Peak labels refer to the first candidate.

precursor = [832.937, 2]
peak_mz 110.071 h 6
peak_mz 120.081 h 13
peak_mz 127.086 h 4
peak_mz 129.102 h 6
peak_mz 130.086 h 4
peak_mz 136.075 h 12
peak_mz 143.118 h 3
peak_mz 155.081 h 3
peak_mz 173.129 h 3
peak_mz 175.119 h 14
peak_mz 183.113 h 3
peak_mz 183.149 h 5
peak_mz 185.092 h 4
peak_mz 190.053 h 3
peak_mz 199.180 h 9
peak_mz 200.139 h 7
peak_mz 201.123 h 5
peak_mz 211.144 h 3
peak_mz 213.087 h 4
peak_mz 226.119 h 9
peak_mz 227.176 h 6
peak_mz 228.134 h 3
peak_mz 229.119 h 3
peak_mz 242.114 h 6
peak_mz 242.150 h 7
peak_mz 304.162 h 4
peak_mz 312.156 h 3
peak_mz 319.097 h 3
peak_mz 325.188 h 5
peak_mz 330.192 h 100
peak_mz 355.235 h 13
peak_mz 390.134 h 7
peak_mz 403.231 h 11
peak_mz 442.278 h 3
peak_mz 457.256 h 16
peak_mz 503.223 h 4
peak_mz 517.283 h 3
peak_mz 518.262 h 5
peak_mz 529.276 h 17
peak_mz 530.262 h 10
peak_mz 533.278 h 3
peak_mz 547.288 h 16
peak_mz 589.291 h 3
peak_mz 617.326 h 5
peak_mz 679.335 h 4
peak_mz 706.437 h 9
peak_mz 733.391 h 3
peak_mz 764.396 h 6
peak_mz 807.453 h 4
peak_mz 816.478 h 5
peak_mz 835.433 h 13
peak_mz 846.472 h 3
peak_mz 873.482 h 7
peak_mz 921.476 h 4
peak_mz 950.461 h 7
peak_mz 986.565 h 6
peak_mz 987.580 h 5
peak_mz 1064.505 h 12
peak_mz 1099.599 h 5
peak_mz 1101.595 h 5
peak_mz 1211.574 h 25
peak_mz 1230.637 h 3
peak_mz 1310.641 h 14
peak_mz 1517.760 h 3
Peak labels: 1211.57 is y10 | 1310.64 is y11 | 175.12 is y1 | 835.43 is y7 | 120.08 is F immonium | 355.24 is b3 | 1064.51 is y9 | 403.23 is y3 | 199.18 is a2 | 950.46 is y8 | 227.18 is b2 | 764.40 is y6 | 518.26 is y4 | 617.33 is y5 | 304.16 is y2
Sequence: ILQVFNDAFVDVER
How sure: very strong
Explained intensity: 30%; Backbone bonds with an ion: 12 of 13; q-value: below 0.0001; Protein match: Chromosome partition protein Smc (smc, P9WGF3); Residues: 1043-1056; Species: Mycobacterium tuberculosis; Observed mass: 1663.859 Da

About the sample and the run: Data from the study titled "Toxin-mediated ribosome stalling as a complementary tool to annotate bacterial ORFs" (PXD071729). The sample was obtained from Mycobacterium tuberculosis H37Rv. Digestion of the proteins employed trypsin. Analysis was carried out on Orbitrap Eclipse.